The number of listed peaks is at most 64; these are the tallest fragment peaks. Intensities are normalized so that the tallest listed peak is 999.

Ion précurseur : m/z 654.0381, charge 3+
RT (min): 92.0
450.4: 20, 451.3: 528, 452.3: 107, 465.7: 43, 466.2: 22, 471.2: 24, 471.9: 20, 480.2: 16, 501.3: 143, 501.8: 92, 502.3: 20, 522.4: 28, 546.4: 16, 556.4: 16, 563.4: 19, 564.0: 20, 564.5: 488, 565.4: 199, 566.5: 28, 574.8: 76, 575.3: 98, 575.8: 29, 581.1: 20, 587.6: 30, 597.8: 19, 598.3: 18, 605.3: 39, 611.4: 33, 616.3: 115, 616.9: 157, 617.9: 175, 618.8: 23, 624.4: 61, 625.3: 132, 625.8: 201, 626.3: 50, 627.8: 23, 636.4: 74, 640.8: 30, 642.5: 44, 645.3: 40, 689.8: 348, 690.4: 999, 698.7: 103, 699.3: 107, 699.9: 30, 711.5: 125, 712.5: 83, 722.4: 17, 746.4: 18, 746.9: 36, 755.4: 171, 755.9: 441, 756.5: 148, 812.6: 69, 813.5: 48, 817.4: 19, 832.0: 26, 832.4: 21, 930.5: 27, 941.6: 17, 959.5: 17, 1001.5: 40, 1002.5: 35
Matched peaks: 451.3 is y1 | 452.3 is y1 13C | 501.3 is b7^2+ | 564.5 is y2 | 565.4 is y2 13C | 575.3 is b8^2+ | 605.3 is b3 | 616.3 is b9-18^2+ | 625.8 is b9^2+ | 689.8 is b10-18^2+ | 699.3 is b10^2+ | 711.5 is y3 | 755.9 is b11^2+ | 812.6 is y4 | 930.5 is b6 | 1001.5 is b7
Suggested sequence: (tmtpro)-ADNPDLAFTFIK(tmtpro) (prob. 0.99)
Molecular formula: C79[13C]14H144N16[15N]4O25 | Theoretical neutral mass: 1959.0963 Da | Precursor mass error: -1.9 ppm | Matched intensity: 49% | Backbone bonds with an ion: 7 of 11 | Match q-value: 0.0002 | Protein match: N-Acetyl-D-glucosamine ABC transport system, sugar-binding protein (KY5_5558c, A0A291QGC8) | Organism: Streptomyces formicae | Neutral mass: 1959.092 Da

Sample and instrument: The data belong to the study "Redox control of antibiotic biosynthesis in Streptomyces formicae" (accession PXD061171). Material from Streptomyces formicae was analysed. The sample: material: whole-cell biomass; medium: SFM agar; time: 5 days growth. Digestion of the proteins employed trypsin. Note that the data were acquired on Orbitrap Eclipse with CID fragmentation. Fragment masses are of low resolution, good to about 0.5 m/z.